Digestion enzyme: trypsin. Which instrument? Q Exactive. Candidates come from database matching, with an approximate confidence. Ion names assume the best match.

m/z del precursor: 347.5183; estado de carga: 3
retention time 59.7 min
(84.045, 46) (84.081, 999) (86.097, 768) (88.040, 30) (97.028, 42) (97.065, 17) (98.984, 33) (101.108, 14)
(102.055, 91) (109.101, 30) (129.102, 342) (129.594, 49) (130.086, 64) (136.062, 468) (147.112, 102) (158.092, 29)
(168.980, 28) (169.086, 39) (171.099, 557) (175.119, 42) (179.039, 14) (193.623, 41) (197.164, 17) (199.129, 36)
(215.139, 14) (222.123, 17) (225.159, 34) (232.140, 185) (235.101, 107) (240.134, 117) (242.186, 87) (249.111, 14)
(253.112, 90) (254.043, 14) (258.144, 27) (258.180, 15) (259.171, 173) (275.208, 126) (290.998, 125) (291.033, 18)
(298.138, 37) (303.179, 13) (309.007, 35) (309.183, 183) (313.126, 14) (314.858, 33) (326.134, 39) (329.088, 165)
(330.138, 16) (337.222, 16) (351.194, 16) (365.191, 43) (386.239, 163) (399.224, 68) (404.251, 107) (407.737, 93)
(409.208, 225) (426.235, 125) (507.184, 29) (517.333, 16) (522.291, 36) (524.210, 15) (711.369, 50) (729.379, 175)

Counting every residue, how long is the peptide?
Residue count: 8.

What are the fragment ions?
| m/z | ion |
|---|---|
| 84.081 | imm. K-17 |
| 86.097 | imm. L/I |
| 129.102 | y1-18 |
| 259.171 | y4^2 |
| 386.239 | y3-18 |
| 275.208 | y2 |
| 426.235 | b4-98 |
| 404.251 | y3 |
| 147.112 | y1 |
| 407.737 | y7-98^2 |
| 102.055 | imm. E |
| 242.186 | b2 |
| 130.086 | y1-17 |
| 129.594 | y2-17^2 |
| 84.045 | imm. E-18 |
| 193.623 | y3-18^2 |
| 225.159 | b2-17 |
| 314.858 | parent-98^3 |
| 88.040 | imm. D |
| 507.184 | b4-17 |
| 351.194 | y6-98^2 |
| 517.333 | y4 |
| 258.180 | y2-17 |
| 524.210 | b4 |
| 101.108 | a1 |

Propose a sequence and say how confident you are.
KLS[Phospho]DLEKK
Probability correct: 99%